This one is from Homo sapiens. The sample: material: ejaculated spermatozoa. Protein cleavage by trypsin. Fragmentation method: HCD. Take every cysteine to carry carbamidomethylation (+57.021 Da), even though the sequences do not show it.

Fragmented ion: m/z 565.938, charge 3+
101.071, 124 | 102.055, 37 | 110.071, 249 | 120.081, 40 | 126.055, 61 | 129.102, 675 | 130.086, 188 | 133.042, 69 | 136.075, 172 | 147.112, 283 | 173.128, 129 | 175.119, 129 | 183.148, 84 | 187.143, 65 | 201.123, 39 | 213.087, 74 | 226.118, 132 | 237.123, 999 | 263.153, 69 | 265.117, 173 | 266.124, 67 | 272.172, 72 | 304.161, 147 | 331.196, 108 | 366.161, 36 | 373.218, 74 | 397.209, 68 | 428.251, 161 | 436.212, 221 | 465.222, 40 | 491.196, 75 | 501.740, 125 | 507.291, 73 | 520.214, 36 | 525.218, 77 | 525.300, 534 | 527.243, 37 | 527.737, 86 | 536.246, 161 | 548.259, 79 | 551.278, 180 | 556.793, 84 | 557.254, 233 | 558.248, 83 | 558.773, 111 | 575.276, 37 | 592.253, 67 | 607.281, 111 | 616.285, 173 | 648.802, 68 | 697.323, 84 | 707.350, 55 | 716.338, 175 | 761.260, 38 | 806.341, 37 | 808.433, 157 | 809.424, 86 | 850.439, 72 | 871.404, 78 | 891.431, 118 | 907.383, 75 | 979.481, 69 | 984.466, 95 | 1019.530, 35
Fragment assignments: y1 = 147.112 | y3 = 331.196 | y4 = 428.251 | y5 = 525.300 | y5^2 = 263.153 | y8 = 850.439 | y9 = 979.481 | y10^2 = 558.773 | y11^2 = 616.285 | y13^2 = 716.338 | b2 = 265.117 | b3 = 366.161 | y1-18 = 129.102 | y1-17 = 130.086 | y5-18 = 507.291 | y11-18^2 = 607.281 | a2 = 237.123 | internal-TV-28 = 173.128 | internal-TV = 201.123 | imm. E = 102.055 | imm. H = 110.071 | imm. Y = 136.075
Candidate peptides:
- TYTVN(+0.98)HETSHPPPSK, probability 0.99
Molecular formula: C74H110N20O26; Protein match: Calmin (CLMN, Q96JQ2); Residues the ladder does not order: T1-Y2, T8-H10, P13-S14